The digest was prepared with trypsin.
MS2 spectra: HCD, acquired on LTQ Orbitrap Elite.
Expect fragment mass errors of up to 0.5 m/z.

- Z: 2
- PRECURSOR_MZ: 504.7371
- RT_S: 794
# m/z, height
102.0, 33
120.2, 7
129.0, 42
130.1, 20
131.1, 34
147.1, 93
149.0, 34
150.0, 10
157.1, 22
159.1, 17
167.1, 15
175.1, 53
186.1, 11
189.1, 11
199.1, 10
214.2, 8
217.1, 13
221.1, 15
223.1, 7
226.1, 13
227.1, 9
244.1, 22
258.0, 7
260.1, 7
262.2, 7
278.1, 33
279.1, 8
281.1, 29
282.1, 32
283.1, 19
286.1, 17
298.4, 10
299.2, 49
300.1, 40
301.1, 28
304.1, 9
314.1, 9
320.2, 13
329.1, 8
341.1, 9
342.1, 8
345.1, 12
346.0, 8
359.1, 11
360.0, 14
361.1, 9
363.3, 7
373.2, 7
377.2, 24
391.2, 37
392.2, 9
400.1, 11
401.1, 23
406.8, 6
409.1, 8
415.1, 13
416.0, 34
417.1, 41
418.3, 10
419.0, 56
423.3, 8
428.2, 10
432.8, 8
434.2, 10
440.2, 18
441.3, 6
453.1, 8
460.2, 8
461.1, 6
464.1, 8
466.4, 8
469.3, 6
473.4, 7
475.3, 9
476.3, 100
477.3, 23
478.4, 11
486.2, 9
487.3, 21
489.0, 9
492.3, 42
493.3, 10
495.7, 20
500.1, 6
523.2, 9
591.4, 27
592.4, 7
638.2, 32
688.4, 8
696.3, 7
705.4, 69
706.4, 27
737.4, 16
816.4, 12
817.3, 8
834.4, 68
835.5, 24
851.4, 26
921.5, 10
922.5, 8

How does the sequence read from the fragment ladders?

The neutral mass calculated from the precursor m/z 504.7371 and charge 2+ is 1007.460 Da.

Here is the y series, read from the C-terminus and starting from water plus a proton (19.018):
y2 278.1: +259.1 = a mass that would fit C + R, or K/Q + M
y3 377.2: +99.1 = V
y4 492.3: +115.1 = D
y5 591.4: +99.1 = V
y6 705.4: +114.0 = N
y7 834.4: +129.0 = E
y8 921.5: +87.1 = S
From the final y ion to the whole peptide (MH+): 87.0 = S

b series, N-terminal residue first, counted from a proton (1.007):
b2 175.1: +174.1 = a mass that would fit A + C, or S + S
b3 304.1: +129.0 = E

These singly charged ions give only part of the sequence: SSENVDV[259.1].

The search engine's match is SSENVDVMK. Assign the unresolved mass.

The gap of 259.1 is MK, calculated 259.135.
Calculated mass 1007.459 Da; observed 1007.460 Da.

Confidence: 0.99
Interpreted peaks:
ion	m/z
y1 or a2	147.1
b2-H2O	157.1
b2	175.1
y2-H2O	260.1
y2	278.1
b3-H2O	286.1
b3	304.1
y3	377.2
b4-H2O	400.1
y4-NH3	475.3
y4	492.3
y4 iso1	493.3
parent-H2O^2	495.7
b5-NH3	500.1
y5	591.4
y5 iso1	592.4
y6-NH3	688.4
y6	705.4
y6 iso1	706.4
y7-H2O	816.4
y7	834.4
y7 iso1	835.5
y8	921.5